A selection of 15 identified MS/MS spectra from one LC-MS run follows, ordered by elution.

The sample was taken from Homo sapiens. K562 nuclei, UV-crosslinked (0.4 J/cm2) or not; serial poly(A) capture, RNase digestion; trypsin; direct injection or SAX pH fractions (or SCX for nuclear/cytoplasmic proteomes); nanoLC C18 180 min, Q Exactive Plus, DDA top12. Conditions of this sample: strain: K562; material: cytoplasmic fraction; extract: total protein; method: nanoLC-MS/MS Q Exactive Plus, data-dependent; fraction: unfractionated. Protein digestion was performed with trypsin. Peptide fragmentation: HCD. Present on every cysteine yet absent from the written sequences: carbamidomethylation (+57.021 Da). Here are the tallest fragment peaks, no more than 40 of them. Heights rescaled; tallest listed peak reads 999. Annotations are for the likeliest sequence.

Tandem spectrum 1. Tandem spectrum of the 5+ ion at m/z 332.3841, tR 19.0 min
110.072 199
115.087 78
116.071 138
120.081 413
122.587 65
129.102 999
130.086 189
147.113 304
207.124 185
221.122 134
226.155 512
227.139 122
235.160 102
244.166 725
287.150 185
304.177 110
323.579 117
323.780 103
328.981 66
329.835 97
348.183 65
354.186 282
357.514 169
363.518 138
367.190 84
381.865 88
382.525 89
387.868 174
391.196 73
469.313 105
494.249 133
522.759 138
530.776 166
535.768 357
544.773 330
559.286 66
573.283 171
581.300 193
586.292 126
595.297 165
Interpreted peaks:
  110.072 imm. H
  120.081 imm. F
  122.587 y2 2+
  129.102 y1-H2O
  130.086 y1-NH3
  147.113 y1
  221.122 b3 2+
  226.155 y2-H2O
  227.139 y2-NH3
  235.160 y4 2+
  244.166 y2
  287.150 b2-NH3
  304.177 b2
  328.981 prec-NH3 5+
  329.835 b8 3+
  363.518 b9 3+
  469.313 y4
  494.249 b8 2+
  535.768 b9-H2O 2+
  544.773 b9 2+
  586.292 b10-H2O 2+
  595.297 b10 2+
Match: FRHGFREGTTPKPK
Estimated confidence: high
Could also be: none
Backbone bonds with an ion: 7 of 13
Source protein: Large ribosomal subunit protein eL37 (RPL37, P61927)
Protein's organism: Homo sapiens
Order not shown by the fragments: F1-R2, G4-G8, P11-K12

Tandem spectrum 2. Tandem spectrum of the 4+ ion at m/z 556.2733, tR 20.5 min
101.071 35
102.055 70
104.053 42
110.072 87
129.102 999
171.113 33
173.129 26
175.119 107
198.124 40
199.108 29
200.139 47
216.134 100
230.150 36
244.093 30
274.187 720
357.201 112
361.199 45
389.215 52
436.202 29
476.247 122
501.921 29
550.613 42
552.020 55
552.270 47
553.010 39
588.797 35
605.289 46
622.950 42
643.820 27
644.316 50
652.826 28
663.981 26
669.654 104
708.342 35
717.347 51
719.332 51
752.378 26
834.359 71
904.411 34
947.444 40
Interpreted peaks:
  101.071 imm. Q
  102.055 imm. E
  104.053 imm. M
  175.119 y1
  198.124 b2-H2O
  199.108 b2-NH3
  200.139 int(KA)
  216.134 b2
  230.150 int(TK)
  244.093 int(DQ)
  274.187 y2
  389.215 y3
  476.247 y4
  501.921 b13 3+
  552.020 prec-NH3 4+
  552.270 prec-NH3 4+ 13C
  588.797 y10 2+
  605.289 y5
  643.820 y11-H2O 2+
  644.316 y11-NH3 2+
  652.826 y11 2+
  669.654 y17 3+
  708.342 y12-H2O 2+
  717.347 y12 2+
  719.332 y6
  752.378 b13 2+
  834.359 y7
  904.411 y15 2+
  947.444 y8
Match: SKAKDQMEQTKIDNESDVR
Estimated confidence: high
Could also be: none
Backbone bonds with an ion: 13 of 18
Source protein: Disks large-associated protein 5 (DLGAP5, Q15398)
Protein's organism: Homo sapiens
Order not shown by the fragments: S1-K2, A3-K4, D5-M7, T10-K11

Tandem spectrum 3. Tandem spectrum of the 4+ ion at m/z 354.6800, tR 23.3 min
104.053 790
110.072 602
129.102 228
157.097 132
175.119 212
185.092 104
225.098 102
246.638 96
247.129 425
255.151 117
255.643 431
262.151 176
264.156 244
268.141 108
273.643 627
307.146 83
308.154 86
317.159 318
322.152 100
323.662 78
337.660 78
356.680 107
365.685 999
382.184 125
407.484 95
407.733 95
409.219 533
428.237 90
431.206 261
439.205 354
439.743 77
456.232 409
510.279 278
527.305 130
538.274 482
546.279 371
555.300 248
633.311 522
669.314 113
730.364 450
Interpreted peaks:
  104.053 imm. M
  110.072 imm. H
  129.102 int(GV-CO)
  157.097 int(GV)
  175.119 y1
  185.092 int(PS)
  225.098 int(SH)
  262.151 y2
  268.141 b2-NH3
  273.643 y4 2+
  308.154 y5-H2O 2+
  317.159 y5 2+
  322.152 int(PSH)
  356.680 y6-H2O 2+
  365.685 y6 2+
  382.184 b3-NH3
  409.219 y3
  428.237 a4
  431.206 y7 2+
  439.205 b4-NH3
  456.232 b4
  527.305 a5
  538.274 b5-NH3
  546.279 y4
  555.300 b5
  633.311 y5
  669.314 b6-NH3
  730.364 y6
Match: QRNGVMPSHFSR
Estimated confidence: high
Could also be: none
Backbone bonds with an ion: 8 of 11
Source protein: Small ribosomal subunit protein eS19 (RPS19, P39019)
Protein's organism: Homo sapiens
Order not shown by the fragments: Q1-G4

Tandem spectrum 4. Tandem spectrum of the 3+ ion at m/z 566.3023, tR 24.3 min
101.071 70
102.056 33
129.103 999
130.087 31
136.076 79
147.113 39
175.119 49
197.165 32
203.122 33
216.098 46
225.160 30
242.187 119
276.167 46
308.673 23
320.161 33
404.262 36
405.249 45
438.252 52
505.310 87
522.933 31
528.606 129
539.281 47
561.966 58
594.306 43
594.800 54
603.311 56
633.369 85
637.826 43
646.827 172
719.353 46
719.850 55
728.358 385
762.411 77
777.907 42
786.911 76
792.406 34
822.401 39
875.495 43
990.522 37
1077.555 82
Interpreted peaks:
  101.071 imm. Q
  102.056 imm. E
  136.076 imm. Y
  175.119 y1
  216.098 int(SQ)
  225.160 b2-NH3
  242.187 b2
  276.167 y2
  308.673 y5-NH3 2+
  404.262 y3
  405.249 b3
  438.252 y7 2+
  505.310 y4
  528.606 y13 3+
  539.281 y9 2+
  594.306 y10-H2O 2+
  594.800 y10-NH3 2+
  603.311 y10 2+
  633.369 y5
  637.826 y11-H2O 2+
  646.827 y11 2+
  719.353 y12-H2O 2+
  719.850 y12-NH3 2+
  728.358 y12 2+
  762.411 y6
  792.406 y13 2+
  822.401 b7
  875.495 y7
  990.522 y8
  1077.555 y9
Match: LKYSQSDLEQTKTR
Estimated confidence: high
Could also be: none
Backbone bonds with an ion: 13 of 13
Source protein: Structural maintenance of chromosomes protein 1A (SMC1A, Q14683)
Protein's organism: Homo sapiens
Order not shown by the fragments: none

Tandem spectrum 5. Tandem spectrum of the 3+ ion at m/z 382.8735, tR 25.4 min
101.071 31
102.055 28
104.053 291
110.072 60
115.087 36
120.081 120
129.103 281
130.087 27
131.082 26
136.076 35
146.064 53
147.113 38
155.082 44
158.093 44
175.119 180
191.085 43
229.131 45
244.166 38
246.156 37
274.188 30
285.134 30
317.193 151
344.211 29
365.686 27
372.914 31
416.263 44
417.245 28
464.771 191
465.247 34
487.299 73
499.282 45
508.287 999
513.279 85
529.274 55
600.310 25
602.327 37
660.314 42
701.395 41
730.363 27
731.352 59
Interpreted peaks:
  104.053 imm. M
  158.093 y1-NH3
  175.119 y1
  191.085 a2
  229.131 y2-NH3
  246.156 y2
  317.193 y3
  416.263 y4
  464.771 y9 2+
  487.299 y5
  499.282 y10-H2O 2+
  508.287 y10 2+
  602.327 y6
  660.314 b6
  701.395 y7
  731.352 b7
Match: MSARVDAVAAR
Estimated confidence: high
Could also be: none
Backbone bonds with an ion: 9 of 10
Source protein: Charged multivesicular body protein 1b (CHMP1B, Q7LBR1)
Protein's organism: Homo sapiens
Order not shown by the fragments: A3-R4

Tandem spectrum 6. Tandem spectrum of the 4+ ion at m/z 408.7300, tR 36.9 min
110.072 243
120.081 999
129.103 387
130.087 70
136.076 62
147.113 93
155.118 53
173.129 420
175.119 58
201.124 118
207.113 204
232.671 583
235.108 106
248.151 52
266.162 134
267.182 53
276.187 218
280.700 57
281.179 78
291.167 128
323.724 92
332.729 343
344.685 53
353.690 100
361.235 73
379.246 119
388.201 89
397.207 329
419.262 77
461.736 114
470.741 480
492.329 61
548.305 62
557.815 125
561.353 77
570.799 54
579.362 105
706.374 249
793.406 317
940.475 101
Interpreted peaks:
  110.072 imm. H
  120.081 imm. F
  129.103 y1-H2O
  130.087 y1-NH3
  147.113 y1
  173.129 int(IS-CO)
  201.124 int(IS)
  207.113 int(FS-CO)
  235.108 int(FS)
  248.151 b2-H2O
  266.162 b2
  281.179 b5-H2O 2+
  291.167 y3
  344.685 y7-H2O 2+
  353.690 y7 2+
  361.235 b3-H2O
  379.246 b3
  388.201 y8-H2O 2+
  397.207 y8 2+
  419.262 y4
  461.736 y9-H2O 2+
  470.741 y9 2+
  492.329 b4
  548.305 y5
  561.353 b5-H2O
  570.799 y11 2+
  579.362 b5
  706.374 y7
  793.406 y8
  940.475 y9
Match: HKIISIFSGTEKGSK
Estimated confidence: fairly high
Could also be: none
Backbone bonds with an ion: 11 of 14
Source protein: Serine/threonine-protein kinase PAK 2 (PAK2, Q13177)
Protein's organism: Homo sapiens
Order not shown by the fragments: H1-K2, G9-T10, G13-S14

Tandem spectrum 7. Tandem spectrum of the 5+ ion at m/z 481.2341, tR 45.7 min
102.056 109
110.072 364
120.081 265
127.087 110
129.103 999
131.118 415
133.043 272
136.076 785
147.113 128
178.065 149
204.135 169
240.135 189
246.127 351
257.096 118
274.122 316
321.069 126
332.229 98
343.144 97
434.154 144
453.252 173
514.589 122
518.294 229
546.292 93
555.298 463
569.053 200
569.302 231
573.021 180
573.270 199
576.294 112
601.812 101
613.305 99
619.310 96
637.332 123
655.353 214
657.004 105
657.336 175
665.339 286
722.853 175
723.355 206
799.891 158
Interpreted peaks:
  102.056 imm. E
  110.072 imm. H
  120.081 imm. F
  129.103 y1-H2O
  133.043 imm. C(cam)
  136.076 imm. Y
  147.113 y1
  204.135 y2
  246.127 a2
  274.122 b2
  321.069 int(CC)
  332.229 y3
  434.154 b3
  453.252 y8 2+
  514.589 y14 3+
  518.294 y5
  546.292 y10-H2O 2+
  555.298 y10 2+
  576.294 y16 3+
  619.310 y17 3+
  655.353 y6
  657.004 y18 3+
  657.336 y18 3+ 13C
  665.339 y12 2+
  722.853 y13 2+
  723.355 y13 2+ 13C
  799.891 y15 2+
Match: LCCLEKGPN[+0.9840]GYGFHLHGEKGK
Estimated confidence: high
Could also be: none
Backbone bonds with an ion: 15 of 20
Source protein: Na(+)/H(+) exchange regulatory cofactor NHE-RF1 (NHERF1, O14745)
Protein's organism: Homo sapiens
Order not shown by the fragments: L1-C2, G10-Y11, G12-F13, H14-L15, G17-E18

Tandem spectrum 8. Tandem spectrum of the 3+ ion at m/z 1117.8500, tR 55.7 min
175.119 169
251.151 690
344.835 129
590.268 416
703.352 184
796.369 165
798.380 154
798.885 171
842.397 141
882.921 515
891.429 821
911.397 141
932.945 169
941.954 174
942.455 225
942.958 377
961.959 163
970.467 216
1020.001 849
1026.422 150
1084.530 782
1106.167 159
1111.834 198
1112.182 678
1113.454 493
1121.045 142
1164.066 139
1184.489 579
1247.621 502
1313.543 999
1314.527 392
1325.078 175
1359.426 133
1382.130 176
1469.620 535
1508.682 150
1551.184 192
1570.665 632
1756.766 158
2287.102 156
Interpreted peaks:
  175.119 y1
  251.151 b2
  590.268 b5
  703.352 b6
  796.369 y6
  798.380 b15 2+
  798.885 b15 2+ 13C
  882.921 b17-NH3 2+
  891.429 b17 2+
  911.397 y7
  932.945 b18-H2O 2+
  941.954 b18 2+
  942.455 b18 2+ 13C
  942.958 b18 2+ 13C2
  961.959 b19-NH3 2+
  970.467 b19 2+
  1020.001 b20 2+
  1026.422 y8
  1084.530 b21 2+
  1111.834 prec-H2O 3+
  1112.182 prec-NH3 3+
  1113.454 y9
  1184.489 y10
  1313.543 y11
  1325.078 y25 2+
  1469.620 y13
  1551.184 y29 2+
  1570.665 y14
  1756.766 y16
Match: LHSHDIKYGSGSGQQSVTGVEASDDANSYWR
Estimated confidence: fairly high
Could also be: none
Backbone bonds with an ion: 14 of 30
Source protein: Stromal cell-derived factor 2-like protein 1 (SDF2L1, Q9HCN8)
Protein's organism: Homo sapiens
Order not shown by the fragments: L1-H2, S3-D5, K7-Q15, S16-V17, A26-W30

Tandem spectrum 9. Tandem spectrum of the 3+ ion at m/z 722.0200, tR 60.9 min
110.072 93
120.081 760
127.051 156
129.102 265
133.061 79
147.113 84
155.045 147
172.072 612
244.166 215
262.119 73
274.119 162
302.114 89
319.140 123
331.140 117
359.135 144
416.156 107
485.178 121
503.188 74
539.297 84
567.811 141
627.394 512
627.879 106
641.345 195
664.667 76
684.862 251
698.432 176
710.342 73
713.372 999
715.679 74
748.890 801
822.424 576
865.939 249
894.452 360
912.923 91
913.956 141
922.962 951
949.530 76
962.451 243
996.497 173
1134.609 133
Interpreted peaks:
  110.072 imm. H
  120.081 imm. F
  129.102 y1-H2O
  147.113 y1
  155.045 b2-NH3
  172.072 b2
  262.119 int(NF)
  302.114 b3-NH3
  319.140 b3
  359.135 b4-NH3
  416.156 b5-NH3
  503.188 b6-NH3
  539.297 y12 2+
  567.811 y13 2+
  627.394 y6
  641.345 y14 2+
  664.667 y22 3+
  684.862 y15 2+
  698.432 y7
  713.372 y16 2+
  715.679 prec-H2O 3+
  748.890 y17 2+
  822.424 y18 2+
  865.939 y19 2+
  894.452 y20 2+
  913.956 y21-H2O 2+
  922.962 y21 2+
  949.530 y10
  996.497 y22 2+
  1134.609 y13
Match: GNFGGSFAGSFGGAGGHAPGVARK via the M+1 peak
Estimated confidence: fairly high
Could also be: none
Backbone bonds with an ion: 15 of 23
Source protein: Heterogeneous nuclear ribonucleoprotein M (HNRNPM, P52272)
Protein's organism: Homo sapiens
Order not shown by the fragments: G1-N2, G13-A14, G15-H17, P19-R23

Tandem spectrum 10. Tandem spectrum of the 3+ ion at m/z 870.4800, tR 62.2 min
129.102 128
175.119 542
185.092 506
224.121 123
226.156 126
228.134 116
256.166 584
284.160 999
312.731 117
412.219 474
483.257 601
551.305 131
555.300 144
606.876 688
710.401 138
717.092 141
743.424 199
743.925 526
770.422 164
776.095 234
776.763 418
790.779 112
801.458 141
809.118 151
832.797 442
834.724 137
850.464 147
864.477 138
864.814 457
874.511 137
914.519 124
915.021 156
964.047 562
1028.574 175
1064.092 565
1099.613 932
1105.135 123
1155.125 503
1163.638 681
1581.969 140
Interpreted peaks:
  175.119 y1
  185.092 b2
  226.156 int(PK)
  228.134 int(VQ)
  256.166 a3
  284.160 b3
  412.219 b4
  483.257 b5
  606.876 y10 2+
  743.424 y13 2+
  776.095 y21 3+
  809.118 y22 3+
  832.797 y23 3+
  850.464 y15 2+
  864.477 prec-H2O 3+
  864.814 prec-NH3 3+
  874.511 y7
  914.519 y16 2+
  915.021 y16 2+ 13C
  964.047 y17 2+
  1028.574 y18 2+
  1064.092 y19 2+
  1099.613 y20 2+
  1155.125 y21-NH3 2+
  1163.638 y21 2+
Match: [+42.0106]-AAVQAAEVKVDGSEPKLSKNELKR
Estimated confidence: high
Could also be: none
Backbone bonds with an ion: 13 of 23
Source protein: Lysine--tRNA ligase (KARS1, Q15046)
Protein's organism: Homo sapiens
Order not shown by the fragments: V10-D11, G12-E14, P15-L17, S18-K23

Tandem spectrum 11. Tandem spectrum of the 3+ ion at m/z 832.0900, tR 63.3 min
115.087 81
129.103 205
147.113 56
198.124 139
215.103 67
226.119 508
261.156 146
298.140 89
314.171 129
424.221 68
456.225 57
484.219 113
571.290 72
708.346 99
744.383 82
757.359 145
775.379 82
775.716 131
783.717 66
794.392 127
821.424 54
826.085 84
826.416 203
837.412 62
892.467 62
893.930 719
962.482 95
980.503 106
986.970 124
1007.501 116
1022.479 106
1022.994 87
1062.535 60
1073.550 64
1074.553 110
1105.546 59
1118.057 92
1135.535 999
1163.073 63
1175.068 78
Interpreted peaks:
  129.103 y1-H2O
  147.113 y1
  261.156 y2
  424.221 y3
  571.290 y4
  708.346 y5
  744.383 b12 2+
  775.379 y18 3+
  775.716 y18 3+ 13C
  794.392 y19 3+
  821.424 y6
  826.085 prec-H2O 3+
  826.416 prec-NH3 3+
  837.412 b14 2+
  892.467 y7
  962.482 b16 2+
  980.503 y15 2+
  1007.501 y8
  1105.546 y17 2+
Match: IGNSYFKEEKYKDAIHFYNK
Estimated confidence: fairly high
Could also be: none
Backbone bonds with an ion: 12 of 19
Source protein: Stress-induced-phosphoprotein 1 (STIP1, P31948)
Protein's organism: Homo sapiens
Order not shown by the fragments: S4-Y5, F6-K12

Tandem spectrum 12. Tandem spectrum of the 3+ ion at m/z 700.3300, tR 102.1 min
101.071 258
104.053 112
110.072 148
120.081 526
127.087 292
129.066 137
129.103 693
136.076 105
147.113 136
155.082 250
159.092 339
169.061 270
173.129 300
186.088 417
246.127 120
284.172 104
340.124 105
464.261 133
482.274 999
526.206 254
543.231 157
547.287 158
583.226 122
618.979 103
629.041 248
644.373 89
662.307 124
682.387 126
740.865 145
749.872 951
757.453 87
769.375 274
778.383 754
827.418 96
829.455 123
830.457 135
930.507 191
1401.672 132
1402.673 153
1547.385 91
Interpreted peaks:
  101.071 imm. Q
  104.053 imm. M
  110.072 imm. H
  120.081 imm. F
  127.087 int(GP-CO)
  129.103 y1-H2O
  147.113 y1
  155.082 int(GP)
  159.092 imm. W
  169.061 b2-NH3
  186.088 b2
  284.172 y2
  340.124 b4-NH3
  464.261 y4-H2O
  482.274 y4
  526.206 b5-NH3
  543.231 b5
  583.226 b6-NH3
  682.387 y6
  740.865 y14-H2O 2+
  749.872 y14 2+
  769.375 y15-H2O 2+
  778.383 y15 2+
  829.455 y7
  830.457 y7 13C
  930.507 y8
Match: GQGNWGPPGGEMTFSIPTHK via the M+1 peak
Estimated confidence: fairly high
Could also be: none
Backbone bonds with an ion: 9 of 19
Source protein: Far upstream element-binding protein 2 (KHSRP, Q92945)
Protein's organism: Homo sapiens
Order not shown by the fragments: G1-Q2, G3-W5, P7-M12, S15-I16, P17-T18

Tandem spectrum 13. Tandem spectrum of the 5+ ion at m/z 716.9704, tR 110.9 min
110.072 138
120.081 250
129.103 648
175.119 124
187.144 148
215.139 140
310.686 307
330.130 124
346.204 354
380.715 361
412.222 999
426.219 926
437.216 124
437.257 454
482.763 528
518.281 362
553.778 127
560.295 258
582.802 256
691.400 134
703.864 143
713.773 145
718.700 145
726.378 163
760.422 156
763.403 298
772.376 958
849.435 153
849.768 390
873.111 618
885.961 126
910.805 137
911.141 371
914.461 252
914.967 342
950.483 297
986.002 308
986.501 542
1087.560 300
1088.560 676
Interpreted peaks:
  110.072 imm. H
  120.081 imm. F
  175.119 y1
  187.144 int(TL-CO)
  215.139 int(TL)
  310.686 b5 2+
  330.130 int(AEE)
  346.204 b6 2+
  426.219 b7 2+
  437.216 y7 2+
  482.763 b8 2+
  518.281 b9 2+
  560.295 y4
  582.802 b10 2+
  691.400 b6
  703.864 b12 2+
  763.403 y19 3+
  772.376 y6
  849.435 y21 3+
  849.768 y21 3+ 13C
  873.111 y22 3+
  910.805 y23 3+
  911.141 y23 3+ 13C
  914.461 y15 2+
  914.967 y15 2+ 13C
  986.501 y8
  1087.560 y9
Match: HRLVNACLAEELPHIHAFEQKTLTPDQWAR
Estimated confidence: high
Could also be: none
Backbone bonds with an ion: 15 of 29
Source protein: BolA-like protein 2 (BOLA2, Q9H3K6)
Protein's organism: Homo sapiens
Order not shown by the fragments: H1-N5, P13-I15, H16-K21, P25-D26, Q27-A29

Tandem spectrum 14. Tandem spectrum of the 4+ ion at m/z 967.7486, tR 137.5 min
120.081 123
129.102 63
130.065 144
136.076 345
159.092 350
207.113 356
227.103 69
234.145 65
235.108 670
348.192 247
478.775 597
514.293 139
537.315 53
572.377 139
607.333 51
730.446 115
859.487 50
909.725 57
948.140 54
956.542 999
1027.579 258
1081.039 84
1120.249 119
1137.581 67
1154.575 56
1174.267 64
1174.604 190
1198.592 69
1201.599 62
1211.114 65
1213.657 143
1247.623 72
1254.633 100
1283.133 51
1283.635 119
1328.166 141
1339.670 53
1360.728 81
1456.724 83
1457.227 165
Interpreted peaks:
  120.081 imm. F
  129.102 y1-H2O
  136.076 imm. Y
  159.092 imm. W
  207.113 a2
  227.103 int(PE)
  234.145 y2
  235.108 b2
  348.192 b3
  478.775 y9 2+
  514.293 y10 2+
  572.377 y5
  607.333 y11 2+
  730.446 y7
  859.487 y8
  956.542 y9
  1027.579 y10
  1174.267 y30 3+
  1174.604 y30 3+ 13C
  1213.657 y11
  1254.633 b21 2+
  1328.166 b22 2+
  1360.728 y12
  1456.724 b24 2+
  1457.227 b24 2+ 13C
Match: YALYDATYETKESKKEDLVFIFWAPESAPLKSK
Estimated confidence: fairly high
Could also be: none
Backbone bonds with an ion: 10 of 32
Order not shown by the fragments: Y1-A2, Y4-I21, S27-A28, P29-K31, S32-K33

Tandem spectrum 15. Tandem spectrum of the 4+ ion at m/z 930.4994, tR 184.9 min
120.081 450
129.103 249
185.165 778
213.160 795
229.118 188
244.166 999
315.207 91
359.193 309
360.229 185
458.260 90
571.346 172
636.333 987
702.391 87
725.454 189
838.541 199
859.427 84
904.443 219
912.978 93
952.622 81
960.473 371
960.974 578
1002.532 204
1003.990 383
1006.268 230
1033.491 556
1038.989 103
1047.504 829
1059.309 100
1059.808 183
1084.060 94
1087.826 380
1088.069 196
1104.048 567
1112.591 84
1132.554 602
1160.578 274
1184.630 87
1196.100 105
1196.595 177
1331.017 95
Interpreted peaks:
  120.081 imm. F
  636.333 y10 2+
  725.454 b7
  838.541 b8
  960.473 y16 2+
  960.974 y16 2+ 13C
  1003.990 y17 2+
  1038.989 y18-NH3 2+
  1047.504 y18 2+
  1104.048 y19 2+
  1160.578 y20 2+
  1196.100 y21 2+
  1196.595 y21 2+ 13C
Match: AVKDLVVLLFETALLSSGFSLEDPQTHSNRIYR
Estimated confidence: fairly high
Could also be: none
Backbone bonds with an ion: 9 of 32
Source protein: Heat shock protein HSP 90-beta (HSP90AB1, P08238)
Protein's organism: Homo sapiens
Order not shown by the fragments: A1-V7, L9-T12, G18-D23, P24-R33